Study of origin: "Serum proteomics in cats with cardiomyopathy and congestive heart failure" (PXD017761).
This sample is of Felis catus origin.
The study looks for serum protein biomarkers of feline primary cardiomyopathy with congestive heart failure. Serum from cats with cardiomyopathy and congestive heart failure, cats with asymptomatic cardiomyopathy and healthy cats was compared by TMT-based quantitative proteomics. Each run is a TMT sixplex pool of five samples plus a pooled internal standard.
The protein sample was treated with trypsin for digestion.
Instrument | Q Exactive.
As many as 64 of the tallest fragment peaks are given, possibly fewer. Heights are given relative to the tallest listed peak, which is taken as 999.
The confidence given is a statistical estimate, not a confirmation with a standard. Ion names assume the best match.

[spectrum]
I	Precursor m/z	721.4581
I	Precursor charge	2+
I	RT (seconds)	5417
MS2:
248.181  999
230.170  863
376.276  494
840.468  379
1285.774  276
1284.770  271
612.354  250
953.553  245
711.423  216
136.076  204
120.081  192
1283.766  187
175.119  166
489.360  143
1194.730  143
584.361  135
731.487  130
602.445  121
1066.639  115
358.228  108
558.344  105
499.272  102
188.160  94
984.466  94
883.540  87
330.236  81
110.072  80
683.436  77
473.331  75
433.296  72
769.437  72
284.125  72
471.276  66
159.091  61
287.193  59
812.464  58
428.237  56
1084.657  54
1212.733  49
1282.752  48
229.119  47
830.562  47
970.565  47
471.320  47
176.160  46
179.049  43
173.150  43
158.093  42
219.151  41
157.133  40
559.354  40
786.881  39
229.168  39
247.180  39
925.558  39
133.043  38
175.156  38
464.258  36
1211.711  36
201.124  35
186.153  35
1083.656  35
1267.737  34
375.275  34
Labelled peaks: y1 (376.28) | y2 (489.36) | y3 (602.45) | y4 (731.49) | y5 (830.56) | b2 (428.24) | b3 (499.27) | b4 (612.35) | b5 (711.42) | b6 (840.47) | b7 (953.55) | b8 (1066.64) | a3 (471.28) | a4 (584.36) | a7 (925.56) | cleaved tag (230.17)
ID: (tmt)-Q(-nh3)SALVELLK(tmt) (very low, 35%)
Neutral mass: 1440.902 Da